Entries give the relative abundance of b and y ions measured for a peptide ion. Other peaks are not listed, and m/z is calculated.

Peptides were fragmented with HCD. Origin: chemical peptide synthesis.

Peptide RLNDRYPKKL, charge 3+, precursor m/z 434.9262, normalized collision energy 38
(132.102,26%) y1
(260.197,16%) y2
(270.192,9%) b2
(328.185,100%) b5²⁺
(384.235,14%) b3
(409.717,22%) b6²⁺
(458.243,28%) b7²⁺
(499.262,71%) b4
(517.293,3%) y8²⁺
(522.291,80%) b8²⁺
(586.338,21%) b9²⁺
(655.363,2%) b5
(915.480,8%) b7

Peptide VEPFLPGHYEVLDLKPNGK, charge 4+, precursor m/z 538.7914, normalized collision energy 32
(147.113,9%) y1
(204.134,7%) y2
(229.118,58%) b2
(272.166,3%) y5²⁺
(318.177,4%) y3
(328.708,42%) y6²⁺
(386.222,6%) y7²⁺
(415.230,82%) y4
(442.764,3%) y8²⁺
(471.589,4%) y12³⁺
(490.596,2%) y13³⁺
(492.298,5%) y9²⁺
(520.764,12%) b9²⁺
(522.947,41%) y14³⁺
(543.325,13%) y5
(556.819,4%) y10²⁺
(560.642,18%) y15³⁺
(609.665,5%) y16³⁺
(634.819,19%) b11²⁺
(638.351,10%) y11²⁺
(642.016,12%) y17³⁺
(650.344,4%) b17³⁺
(656.409,19%) y6
(706.880,9%) y12²⁺
(735.391,12%) y13²⁺
(771.436,18%) y7
(783.917,100%) y14²⁺
(840.459,24%) y15²⁺
(884.520,14%) y8
(913.994,8%) y16²⁺
(962.520,2%) y17²⁺
(983.588,9%) y9
(1040.520,4%) b9
(1112.631,7%) y10
(1268.631,5%) b11
(1275.694,7%) y11

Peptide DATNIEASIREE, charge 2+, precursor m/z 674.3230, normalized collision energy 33
(148.060,2%) y1
(187.071,23%) b2
(288.119,13%) b3
(402.162,12%) b4
(433.204,15%) y3
(515.246,9%) b5
(546.288,10%) y4
(633.320,28%) y5
(644.289,1%) b6
(704.357,60%) y6
(833.400,100%) y7
(946.484,28%) y8
(1060.527,17%) y9
(1071.543,2%) b10
(1161.575,4%) y10

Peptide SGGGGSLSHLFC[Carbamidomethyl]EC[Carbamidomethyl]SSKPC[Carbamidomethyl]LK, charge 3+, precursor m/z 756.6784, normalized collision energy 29
(145.061,44%) b2
(147.113,23%) y1
(202.082,25%) b3
(259.104,16%) b4
(260.197,11%) y2
(316.125,11%) b5
(403.157,7%) b6
(410.223,11%) y7²⁺
(427.212,7%) b10²⁺
(490.239,35%) y8²⁺
(517.280,100%) y4
(580.761,6%) b12²⁺
(634.775,19%) y10²⁺
(645.283,9%) b13²⁺
(645.375,14%) y5
(708.309,25%) y11²⁺
(732.407,20%) y6
(740.332,12%) b9
(764.852,17%) y12²⁺
(819.439,42%) y7
(833.381,46%) y13²⁺
(853.416,11%) b10
(876.897,68%) y14²⁺
(933.439,39%) y15²⁺
(976.955,17%) y16²⁺
(979.470,35%) y8
(1000.485,25%) b11
(1005.466,30%) y17²⁺
(1033.976,31%) y18²⁺
(1061.461,9%) b20²⁺
(1062.487,54%) y19²⁺
(1090.998,16%) y20²⁺
(1108.513,17%) y9
(1160.515,10%) b12
(1268.543,17%) y10
(1289.558,14%) b13
(1415.612,16%) y11
(1528.696,10%) y12

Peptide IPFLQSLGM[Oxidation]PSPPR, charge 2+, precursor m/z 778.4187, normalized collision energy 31
(175.119,6%) y1
(211.144,36%) b2
(272.172,6%) y2
(358.213,80%) b3
(369.224,40%) y3
(456.257,4%) y4
(471.297,24%) b4
(553.309,72%) y5
(599.355,18%) b5
(599.816,6%) y11²⁺
(686.387,14%) b6
(700.345,12%) y6
(721.877,100%) y13²⁺
(757.366,58%) y7
(799.471,4%) b7
(856.493,4%) b8
(870.450,26%) y8
(957.482,76%) y9
(1003.528,12%) b9
(1085.541,60%) y10
(1187.613,4%) b11
(1198.625,38%) y11
(1345.693,28%) y12
(1442.746,4%) y13

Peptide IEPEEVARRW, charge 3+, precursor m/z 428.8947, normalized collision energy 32
(243.134,8%) b2
(344.206,3%) y5²⁺
(408.727,8%) y6²⁺
(473.249,10%) y7²⁺
(521.775,100%) y8²⁺
(586.296,11%) y9²⁺

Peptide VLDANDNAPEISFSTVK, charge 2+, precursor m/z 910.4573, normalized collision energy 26
(147.113,4%) y1
(213.160,9%) b2
(246.181,2%) y2
(328.187,17%) b3
(347.229,4%) y3
(399.224,6%) b4
(434.261,8%) y4
(504.274,2%) y9²⁺
(513.267,4%) b5
(581.329,5%) y5
(628.294,6%) b6
(668.361,23%) y6
(742.337,4%) b7
(781.445,6%) y7
(804.381,2%) y15²⁺
(813.374,15%) b8
(860.923,2%) y16²⁺
(1007.541,100%) y9
(1039.469,1%) b10
(1078.578,22%) y10
(1152.553,2%) b11
(1192.621,15%) y11
(1307.648,13%) y12
(1421.691,15%) y13
(1492.728,5%) y14
(1607.755,7%) y15

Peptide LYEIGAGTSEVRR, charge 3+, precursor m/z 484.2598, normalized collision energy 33
(175.119,9%) y1
(277.155,16%) b2
(402.720,6%) y7²⁺
(406.197,6%) b3
(430.288,3%) y3
(438.238,6%) y8²⁺
(466.749,49%) y9²⁺
(523.291,51%) y10²⁺
(587.812,100%) y11²⁺
(646.363,2%) y5
(669.344,42%) y12²⁺
(804.432,2%) y7
(932.491,3%) y9

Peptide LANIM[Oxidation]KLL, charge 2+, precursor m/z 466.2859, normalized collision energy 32
(132.102,68%) y1
(185.128,100%) b2
(245.186,9%) y2
(299.171,52%) b3
(317.204,6%) y5²⁺
(344.197,4%) b6²⁺
(373.281,51%) y3
(374.225,3%) y6²⁺
(412.255,9%) b4
(520.316,50%) y4
(559.291,15%) b5
(633.400,22%) y5
(687.386,42%) b6
(747.443,48%) y6
(800.470,14%) b7
(818.480,36%) y7

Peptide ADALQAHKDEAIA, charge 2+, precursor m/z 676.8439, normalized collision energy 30
(187.071,18%) b2
(203.139,20%) y2
(258.108,65%) b3
(371.193,19%) b4
(475.738,7%) b9²⁺
(491.751,4%) y9²⁺
(499.251,8%) b5
(540.259,22%) b10²⁺
(548.293,6%) y10²⁺
(570.288,5%) b6
(575.778,100%) b11²⁺
(583.812,12%) y11²⁺
(632.320,46%) b12²⁺
(641.325,7%) y12²⁺
(646.341,6%) y6
(707.347,9%) b7
(783.400,14%) y7
(835.442,6%) b8
(854.437,18%) y8
(950.469,5%) b9
(982.495,12%) y9
(1079.512,12%) b10
(1150.549,32%) b11

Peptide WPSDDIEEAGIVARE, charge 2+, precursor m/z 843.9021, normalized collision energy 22
(148.060,7%) y1
(284.139,13%) b2
(304.162,6%) y2
(371.171,8%) b3
(375.199,27%) y3
(474.267,42%) y4
(486.198,8%) b4
(587.351,7%) y5
(601.225,14%) b5
(644.373,42%) y6
(714.309,11%) b6
(715.410,28%) y7
(750.862,100%) y14²⁺
(770.376,26%) b14²⁺
(972.395,7%) b8
(973.495,50%) y9
(1043.432,5%) b9
(1086.579,16%) y10
(1100.453,3%) b10
(1201.606,10%) y11
(1213.537,7%) b11
(1312.606,3%) b12
(1316.633,12%) y12
(1403.665,22%) y13
(1500.718,12%) y14